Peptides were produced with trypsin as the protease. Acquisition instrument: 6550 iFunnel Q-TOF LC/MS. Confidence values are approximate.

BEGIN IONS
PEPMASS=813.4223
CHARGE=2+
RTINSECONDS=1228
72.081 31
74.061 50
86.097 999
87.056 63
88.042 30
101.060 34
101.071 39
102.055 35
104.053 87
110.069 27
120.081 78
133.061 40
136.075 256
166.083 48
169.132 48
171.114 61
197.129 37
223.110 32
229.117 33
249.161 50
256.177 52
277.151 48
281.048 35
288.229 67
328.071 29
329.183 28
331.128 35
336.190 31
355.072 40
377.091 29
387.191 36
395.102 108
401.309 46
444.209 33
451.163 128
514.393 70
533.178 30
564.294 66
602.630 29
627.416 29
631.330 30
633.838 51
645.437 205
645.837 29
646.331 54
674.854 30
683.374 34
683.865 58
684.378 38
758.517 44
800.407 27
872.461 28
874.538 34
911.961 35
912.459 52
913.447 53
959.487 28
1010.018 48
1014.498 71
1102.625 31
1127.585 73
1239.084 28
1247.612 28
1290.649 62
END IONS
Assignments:
mz,ion
72.081,immonium V
86.097,immonium L/I
101.071,immonium Q
104.053,immonium M
120.081,immonium F
136.075,immonium Y
166.083,y1
169.132,VP-CO internal
171.114,LG internal
197.129,VP internal
223.110,y2
256.177,b2
329.183,SQL internal
336.190,y3
444.209,DSQL internal
564.294,b10 2+
645.837,b11 2+
684.378,b6
1014.498,b9
1127.585,b10
1290.649,b11
Suggested sequence: RVPSLMDSQLYLGF, probability 0.70